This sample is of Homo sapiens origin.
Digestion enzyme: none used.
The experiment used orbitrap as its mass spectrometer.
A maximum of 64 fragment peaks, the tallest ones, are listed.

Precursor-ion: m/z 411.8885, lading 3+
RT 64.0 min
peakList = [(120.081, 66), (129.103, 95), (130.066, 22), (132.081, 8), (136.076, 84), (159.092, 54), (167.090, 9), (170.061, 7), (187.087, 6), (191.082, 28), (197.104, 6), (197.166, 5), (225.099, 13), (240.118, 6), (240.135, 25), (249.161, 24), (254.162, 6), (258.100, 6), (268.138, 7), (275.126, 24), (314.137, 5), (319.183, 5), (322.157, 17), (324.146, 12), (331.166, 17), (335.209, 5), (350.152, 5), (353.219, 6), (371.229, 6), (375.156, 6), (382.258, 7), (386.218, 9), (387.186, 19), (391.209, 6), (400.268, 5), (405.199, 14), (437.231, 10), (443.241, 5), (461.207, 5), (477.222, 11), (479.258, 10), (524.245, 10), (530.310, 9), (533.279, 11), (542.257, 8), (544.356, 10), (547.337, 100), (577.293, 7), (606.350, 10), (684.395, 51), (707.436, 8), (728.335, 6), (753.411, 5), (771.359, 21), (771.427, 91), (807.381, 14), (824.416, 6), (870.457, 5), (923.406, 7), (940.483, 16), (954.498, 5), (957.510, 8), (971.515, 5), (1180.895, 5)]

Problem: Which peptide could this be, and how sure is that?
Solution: LYWSHPRKF
Match confidence: 0.99

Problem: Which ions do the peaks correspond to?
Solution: 120.081 imm F, 136.076 imm Y, 159.092 imm W, 197.104 int. SH-28, 225.099 int. SH, 249.161 a2, 254.162 int. PR, 322.157 int. YW-28, 350.152 int. YW, 382.258 int. PRK, 386.218 y6^2, 479.258 y7^2, 530.310 y4-17, 547.337 y4, 684.395 y5, 753.411 y6-18, 771.427 y6, 940.483 b7, 957.510 y7

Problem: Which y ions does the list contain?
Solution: y4, y5, y6 and y7.

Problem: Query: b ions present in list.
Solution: b7.